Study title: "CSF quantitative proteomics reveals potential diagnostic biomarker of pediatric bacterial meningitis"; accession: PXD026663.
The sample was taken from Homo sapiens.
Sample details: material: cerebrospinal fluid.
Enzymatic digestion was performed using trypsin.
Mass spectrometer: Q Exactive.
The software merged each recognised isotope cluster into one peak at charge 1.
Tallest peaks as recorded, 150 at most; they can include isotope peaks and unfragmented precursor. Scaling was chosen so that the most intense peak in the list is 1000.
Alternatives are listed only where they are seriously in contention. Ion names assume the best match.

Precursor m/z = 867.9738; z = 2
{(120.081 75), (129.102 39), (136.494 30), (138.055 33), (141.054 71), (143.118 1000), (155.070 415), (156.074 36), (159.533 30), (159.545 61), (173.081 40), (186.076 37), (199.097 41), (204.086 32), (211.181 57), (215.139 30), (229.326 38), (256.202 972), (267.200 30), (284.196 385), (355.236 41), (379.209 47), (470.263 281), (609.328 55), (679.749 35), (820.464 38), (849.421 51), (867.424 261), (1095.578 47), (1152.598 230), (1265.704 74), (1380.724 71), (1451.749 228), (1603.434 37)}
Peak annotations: 120.08 -> Imm-F, 143.12 -> a1, 215.14 -> internal IT, 256.20 -> a2, 284.20 -> b2, 355.24 -> b3, 379.21 -> y3, 470.26 -> b4, 820.46 -> y7, 1095.58 -> y10, 1152.60 -> y11, 1265.70 -> y12, 1380.72 -> y13, 1451.75 -> y14
Peptide call: [Carbamidomethyl]-LIADLGSTSITNLGFR (35%)